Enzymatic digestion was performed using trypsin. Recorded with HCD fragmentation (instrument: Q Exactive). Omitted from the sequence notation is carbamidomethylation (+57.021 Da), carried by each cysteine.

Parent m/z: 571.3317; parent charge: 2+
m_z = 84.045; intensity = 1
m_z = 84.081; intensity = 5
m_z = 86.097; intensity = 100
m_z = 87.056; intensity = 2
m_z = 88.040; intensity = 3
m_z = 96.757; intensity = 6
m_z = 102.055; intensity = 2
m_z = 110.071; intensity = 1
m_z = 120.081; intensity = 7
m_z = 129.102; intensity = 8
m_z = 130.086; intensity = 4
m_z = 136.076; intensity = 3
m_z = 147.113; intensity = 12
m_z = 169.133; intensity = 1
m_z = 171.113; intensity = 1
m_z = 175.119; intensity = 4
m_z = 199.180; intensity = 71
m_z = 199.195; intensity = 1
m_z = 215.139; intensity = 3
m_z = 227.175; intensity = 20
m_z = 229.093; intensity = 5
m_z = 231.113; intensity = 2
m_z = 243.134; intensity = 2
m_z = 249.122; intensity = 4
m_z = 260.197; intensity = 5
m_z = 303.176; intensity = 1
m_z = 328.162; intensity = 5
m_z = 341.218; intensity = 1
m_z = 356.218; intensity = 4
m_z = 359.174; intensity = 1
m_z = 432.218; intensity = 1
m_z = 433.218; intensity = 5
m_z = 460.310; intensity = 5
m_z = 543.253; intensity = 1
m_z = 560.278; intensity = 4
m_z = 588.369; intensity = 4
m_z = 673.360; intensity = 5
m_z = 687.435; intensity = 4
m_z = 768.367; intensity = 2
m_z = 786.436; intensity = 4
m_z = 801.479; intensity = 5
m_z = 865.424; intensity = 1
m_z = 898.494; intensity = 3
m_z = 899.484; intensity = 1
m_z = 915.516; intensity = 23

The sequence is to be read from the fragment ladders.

Precursor record: m/z 571.3317 | charge 2+ | neutral mass 1140.649 Da.

For the y series, read from the C-terminus and start from water plus a proton (19.018):
y1 175.119: +156.101 = R
y2 303.176: +128.057 = Q
y3 432.218: +129.042 = E
y4 560.278: +128.060 = Q
y5 673.360: +113.082 = L/I
y6 786.436: +113.076 = L/I
Taking the last y ion from MH+ leaves 355.22 = an unassigned stretch

b ladder, starting at 1.007 for a proton, read from the N-terminus:
b2 227.175: +226.168 = perhaps L/I + L/I
b3 356.218: +129.043 = E

Partial sequence: <gap 226.168>ELLQEQR. Each L may be isoleucine.

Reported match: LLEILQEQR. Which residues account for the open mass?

The gap of 226.168 is LL, calculated 226.168.
The whole peptide comes to 1140.650 Da, against 1140.649 measured.

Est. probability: 99%
Matched peaks: 175.119 y1, 303.176 y2, 432.218 y3, 560.278 y4, 673.360 y5, 786.436 y6, 227.175 b2, 356.218 b3, 543.253 y4-NH3, 199.180 a2, 215.139 internal LE-CO, 243.134 internal LE, 84.045 Imm-E-H2O, 86.097 Imm-L/I, 102.055 Imm-E
Further peaks fit a co-eluting peptide: LINNVQSLLK/2 at m/z 571.35, with 147.113 y1, 260.197 y2, 341.218 b3, 460.310 y4, 588.369 y5, 687.435 y6, 801.479 y7